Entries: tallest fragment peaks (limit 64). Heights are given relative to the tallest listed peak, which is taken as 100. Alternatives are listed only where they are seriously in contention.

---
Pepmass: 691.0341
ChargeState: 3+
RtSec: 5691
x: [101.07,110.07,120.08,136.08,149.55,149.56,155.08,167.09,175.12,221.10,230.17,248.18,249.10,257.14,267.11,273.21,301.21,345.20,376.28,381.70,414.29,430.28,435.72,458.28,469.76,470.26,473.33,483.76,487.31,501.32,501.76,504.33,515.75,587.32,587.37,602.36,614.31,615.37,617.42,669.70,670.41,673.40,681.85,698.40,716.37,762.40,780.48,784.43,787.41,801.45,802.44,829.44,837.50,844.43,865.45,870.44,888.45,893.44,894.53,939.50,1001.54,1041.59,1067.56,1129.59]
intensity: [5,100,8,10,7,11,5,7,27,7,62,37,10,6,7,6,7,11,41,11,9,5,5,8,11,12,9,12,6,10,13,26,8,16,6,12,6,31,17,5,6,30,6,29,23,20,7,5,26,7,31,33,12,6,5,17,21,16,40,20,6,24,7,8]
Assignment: [TMT6plex]-ALSNM[Oxidation]MHFGGYIQK[TMT6plex] - 0.99
Molecular formula: C87[13C]8H149N21[15N]2O24S2
Calculated monoisotopic mass: 2070.0796 Da
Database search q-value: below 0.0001
Assignments: immonium Q 101.07; immonium H 110.07; immonium F 120.08; immonium Y 136.08; cleaved tag 230.17; a1 273.21; b1 301.21; y1 376.28; b2 414.29; a3 473.33; y2-NH3 487.31; b3 501.32; y2 504.33; b7++ 515.75; a4 587.37; b4 615.37; y3 617.42; prec-CH4SO+++ 669.70; b5-CH4SO 698.40; b5 762.40; y4 780.48; b6-CH4SO 829.44; y5 837.50; a6 865.45; b6 893.44; y6 894.53; y7 1041.59

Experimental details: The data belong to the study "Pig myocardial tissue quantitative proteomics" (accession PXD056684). Sample: Sus scrofa domesticus. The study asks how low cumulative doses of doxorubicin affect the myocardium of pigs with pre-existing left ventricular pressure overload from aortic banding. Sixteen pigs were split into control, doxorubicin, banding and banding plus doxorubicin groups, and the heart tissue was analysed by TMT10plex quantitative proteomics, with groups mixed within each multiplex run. Experimental condition: strain: Large White; material: myocardial tissue. Protease: trypsin. The fragmentation method was HCD, and the measurements were made on Orbitrap Fusion.